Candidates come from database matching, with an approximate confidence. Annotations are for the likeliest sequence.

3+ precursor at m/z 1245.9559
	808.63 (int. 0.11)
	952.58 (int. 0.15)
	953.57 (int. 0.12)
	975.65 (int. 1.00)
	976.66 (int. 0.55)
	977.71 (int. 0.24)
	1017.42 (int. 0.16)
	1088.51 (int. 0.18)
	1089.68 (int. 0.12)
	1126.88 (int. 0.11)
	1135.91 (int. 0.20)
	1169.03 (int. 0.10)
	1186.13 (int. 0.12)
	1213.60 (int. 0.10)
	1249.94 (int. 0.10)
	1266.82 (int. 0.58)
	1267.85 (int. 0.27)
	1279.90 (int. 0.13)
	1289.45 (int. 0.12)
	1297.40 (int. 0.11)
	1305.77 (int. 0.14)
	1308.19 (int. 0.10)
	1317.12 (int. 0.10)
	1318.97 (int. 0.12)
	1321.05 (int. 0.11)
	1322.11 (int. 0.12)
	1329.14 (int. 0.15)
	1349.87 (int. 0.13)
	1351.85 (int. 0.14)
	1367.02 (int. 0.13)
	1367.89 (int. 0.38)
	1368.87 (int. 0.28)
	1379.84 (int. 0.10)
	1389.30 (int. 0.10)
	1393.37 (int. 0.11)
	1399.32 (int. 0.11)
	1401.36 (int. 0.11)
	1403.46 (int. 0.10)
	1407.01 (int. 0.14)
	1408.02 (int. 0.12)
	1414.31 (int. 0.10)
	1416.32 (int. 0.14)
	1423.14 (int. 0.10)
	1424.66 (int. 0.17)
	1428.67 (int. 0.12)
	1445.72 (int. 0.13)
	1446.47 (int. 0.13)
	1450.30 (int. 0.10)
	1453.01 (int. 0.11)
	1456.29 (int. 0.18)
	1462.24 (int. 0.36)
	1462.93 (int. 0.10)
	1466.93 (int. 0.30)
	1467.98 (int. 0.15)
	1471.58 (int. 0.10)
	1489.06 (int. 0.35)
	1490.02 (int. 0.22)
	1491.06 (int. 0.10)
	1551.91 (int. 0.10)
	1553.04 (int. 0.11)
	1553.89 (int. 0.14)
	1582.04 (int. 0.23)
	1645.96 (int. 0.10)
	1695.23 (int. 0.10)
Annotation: 808.63 [y7]; 1266.82 [y11]; 1367.89 [y12]; 1466.93 [y13]; 1582.04 [y14]; 1424.66 [y26++]; 1489.06 [y27++]; 1553.04 [y28++]; 1135.91 [b21++]; 1349.87 [y12-H2O]; 1267.85 [y11 13C]; 1368.87 [y12 13C]; 1467.98 [y13 13C]
Candidate: DNFAALKEAAEETTNHGELLDVTPYVVGNSVYLR
Estimated confidence: good
Molecular formula: C165H255N43O56; Explained intensity: 29%; Bonds covered: 8 of 33; Protein match: 3-hydroxy-3-methylglutaryl-coenzyme A reductase (hmgA, Q59468); Neutral mass: 3734.846 Da; Stretches of unproven order: D1-L6, A9-L20, P24-V27, G28-R34

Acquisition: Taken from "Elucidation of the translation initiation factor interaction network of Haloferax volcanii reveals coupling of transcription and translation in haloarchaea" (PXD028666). Sampled organism(s): Haloferax volcanii. Nickel-chelating Sepharose affinity eluates dialyzed, trypsin digested, C18 desalted; nanoLC on 50 cm C18 column, Orbitrap Velos Pro, data-dependent CID or HCD MS/MS; Proteome Discoverer SEQUEST search. Sample details: material: cytoplasmic extract, nickel affinity eluate; extract: His6-tag co-affinity isolation, tryptic digest. For digestion, trypsin was used. The instrument in this experiment was LTQ Orbitrap Velos; ions were fragmented by CID. Expect fragment mass errors of up to 0.5 m/z.